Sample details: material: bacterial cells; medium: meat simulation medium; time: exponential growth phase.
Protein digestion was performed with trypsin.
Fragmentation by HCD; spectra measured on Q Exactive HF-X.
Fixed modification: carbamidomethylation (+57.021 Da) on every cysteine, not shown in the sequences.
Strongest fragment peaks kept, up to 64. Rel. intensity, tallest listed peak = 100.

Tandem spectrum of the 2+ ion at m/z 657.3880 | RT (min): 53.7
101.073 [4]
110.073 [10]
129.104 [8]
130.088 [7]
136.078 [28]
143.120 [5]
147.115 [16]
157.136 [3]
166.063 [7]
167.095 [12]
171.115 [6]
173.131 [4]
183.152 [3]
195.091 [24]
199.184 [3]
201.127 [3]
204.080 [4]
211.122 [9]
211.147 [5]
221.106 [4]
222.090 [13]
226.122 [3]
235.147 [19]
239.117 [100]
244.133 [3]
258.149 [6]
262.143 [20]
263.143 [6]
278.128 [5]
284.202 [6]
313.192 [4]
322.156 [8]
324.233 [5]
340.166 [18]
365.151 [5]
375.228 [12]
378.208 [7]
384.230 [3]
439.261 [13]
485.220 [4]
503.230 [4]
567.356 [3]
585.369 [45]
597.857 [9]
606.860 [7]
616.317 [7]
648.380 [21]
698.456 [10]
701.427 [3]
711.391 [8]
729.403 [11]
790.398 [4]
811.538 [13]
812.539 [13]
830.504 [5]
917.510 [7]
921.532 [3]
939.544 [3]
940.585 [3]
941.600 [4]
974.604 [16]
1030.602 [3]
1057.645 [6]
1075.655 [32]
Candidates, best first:
- THTYLLPLLDK - 0.99
Mass error: +17.0 ppm
Share of listed intensity explained: 74%
Species: Brochothrix thermosphacta
Precursor neutral mass: 1312.761 Da
Stretches of unproven order: P7-L8
Peak identities:
110.07: H immonium
129.10: y1-18
130.09: y1-17
136.08: Y immonium
147.12: y1
183.15: internal LP-28
211.12: a2
211.15: internal LP
221.11: b2-18
239.12: b2
244.13: y2-18
262.14: y2
322.16: b3-18
324.23: internal LLP
340.17: b3
375.23: y3
378.21: internal TYL
439.26: internal PLLD
485.22: b4-18
503.23: b4
567.36: y5-18
585.37: y5
597.86: y10-18^2+
606.86: y10^2+
616.32: b5
648.38: p-18^2+
698.46: y6
711.39: b6-18
729.40: b6
811.54: y7
812.54: y7 iso1
921.53: b8-18
939.54: b8
974.60: y8
1057.65: y9-18
1075.66: y9